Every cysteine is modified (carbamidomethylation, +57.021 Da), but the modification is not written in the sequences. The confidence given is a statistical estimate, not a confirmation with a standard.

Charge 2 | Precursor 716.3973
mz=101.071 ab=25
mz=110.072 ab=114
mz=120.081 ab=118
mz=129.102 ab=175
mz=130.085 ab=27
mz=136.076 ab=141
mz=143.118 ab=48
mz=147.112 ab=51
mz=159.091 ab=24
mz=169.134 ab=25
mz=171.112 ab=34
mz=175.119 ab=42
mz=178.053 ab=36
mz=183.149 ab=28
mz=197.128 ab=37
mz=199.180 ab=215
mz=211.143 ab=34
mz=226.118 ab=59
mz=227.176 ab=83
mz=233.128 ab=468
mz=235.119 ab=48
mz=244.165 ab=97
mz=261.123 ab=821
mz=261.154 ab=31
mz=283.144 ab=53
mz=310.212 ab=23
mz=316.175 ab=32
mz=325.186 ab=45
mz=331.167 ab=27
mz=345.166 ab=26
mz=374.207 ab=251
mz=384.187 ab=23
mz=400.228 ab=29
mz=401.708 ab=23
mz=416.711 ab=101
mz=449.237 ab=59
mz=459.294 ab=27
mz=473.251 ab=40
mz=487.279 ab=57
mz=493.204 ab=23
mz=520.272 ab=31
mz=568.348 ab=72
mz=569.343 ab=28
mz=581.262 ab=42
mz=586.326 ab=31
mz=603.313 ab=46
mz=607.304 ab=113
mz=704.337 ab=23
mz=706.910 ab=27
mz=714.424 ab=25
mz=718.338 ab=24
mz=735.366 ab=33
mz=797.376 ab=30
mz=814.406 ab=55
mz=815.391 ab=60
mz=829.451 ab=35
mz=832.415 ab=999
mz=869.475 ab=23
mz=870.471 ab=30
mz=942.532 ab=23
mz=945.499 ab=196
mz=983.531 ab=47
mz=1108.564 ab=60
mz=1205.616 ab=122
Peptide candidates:
  ILPYLPQSANTSK (0.99)
Calculated mass: 1430.7769 Da
From protein: Reelin (DPMN_004902, A0A9D4RW06)
Observed mass: 1430.780 Da
Annotation: 147.11 y1; 449.24 y4; 520.27 y5; 607.30 y6; 735.37 y7; 832.42 y8; 416.71 y8++; 945.50 y9; 473.25 y9++; 1108.56 y10; 1205.62 y11; 603.31 y11++; 227.18 b2; 129.10 y1-H2O; 130.09 y1-NH3; 718.34 y7-NH3; 814.41 y8-H2O; 815.39 y8-NH3; 199.18 a2; 183.15 internal-LP-CO; 211.14 internal-LP; 226.12 internal-PQ; 233.13 internal-PY-CO; 261.12 internal-PY; 374.21 internal-LPY; 384.19 internal-PQSA; 101.07 imm(Q); 136.08 imm(Y)

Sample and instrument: The sample material stems from Dreissena polymorpha. Proteolysis was carried out with trypsin. Analysis was carried out on Q Exactive HF.